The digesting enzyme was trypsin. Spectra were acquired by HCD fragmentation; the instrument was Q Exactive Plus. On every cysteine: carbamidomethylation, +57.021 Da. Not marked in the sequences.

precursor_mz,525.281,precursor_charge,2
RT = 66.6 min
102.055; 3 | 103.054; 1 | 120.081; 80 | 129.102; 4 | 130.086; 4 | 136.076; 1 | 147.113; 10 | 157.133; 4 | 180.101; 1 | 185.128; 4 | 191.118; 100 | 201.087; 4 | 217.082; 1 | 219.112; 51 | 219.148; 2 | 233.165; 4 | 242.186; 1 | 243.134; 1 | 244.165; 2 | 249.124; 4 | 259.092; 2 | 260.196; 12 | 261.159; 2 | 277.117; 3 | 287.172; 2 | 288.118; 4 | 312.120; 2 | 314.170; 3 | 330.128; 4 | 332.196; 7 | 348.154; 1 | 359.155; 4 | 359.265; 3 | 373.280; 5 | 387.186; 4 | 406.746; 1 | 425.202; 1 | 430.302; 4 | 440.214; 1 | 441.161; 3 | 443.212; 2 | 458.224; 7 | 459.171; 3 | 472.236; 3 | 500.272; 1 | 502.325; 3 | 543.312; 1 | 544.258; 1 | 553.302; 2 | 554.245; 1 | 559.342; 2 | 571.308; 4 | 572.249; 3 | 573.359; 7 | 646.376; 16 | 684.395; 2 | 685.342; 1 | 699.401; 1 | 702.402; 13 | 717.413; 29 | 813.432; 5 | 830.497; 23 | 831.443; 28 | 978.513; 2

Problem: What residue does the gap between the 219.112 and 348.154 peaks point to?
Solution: Gap of 129.042 observed, consistent with residue mass 129.043 for glutamate (E).

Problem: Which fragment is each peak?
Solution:
147.113: y1 +K
260.196: y2 +L
373.280: y3 +L
502.325: y4 +E
573.359: y5 +A
702.402: y6 +E
831.443: y7 +E
978.513: y8 +F
219.112: b2 +AF
348.154: b3 +E
129.102: y1-H2O
130.086: y1-NH3
242.186: y2-H2O
684.395: y6-H2O
813.432: y7-H2O
191.118: a2
201.087: internal-EA
243.134: internal-EL
249.124: internal-FE-CO
259.092: internal-EE
277.117: internal-FE
312.120: internal-EEA-H2O
314.170: internal-AEL
330.128: internal-EEA
443.212: internal-EAEL
459.171: internal-EEAE
102.055: immonium E
120.081: immonium F

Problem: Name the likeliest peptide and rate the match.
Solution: AFEEAELLK (confidence 0.99)

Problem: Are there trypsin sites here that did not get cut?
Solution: There are none.

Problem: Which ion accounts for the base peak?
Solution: The signal at m/z 191.118 is annotated a2: the first 2 residues (AF), charge 1+, minus CO.

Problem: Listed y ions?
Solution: y1, y2, y3, y4, y5, y6, y7 and y8.

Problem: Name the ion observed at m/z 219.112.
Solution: mz=219.112; ion=b2; description=the first 2 residues (AF), charge 1+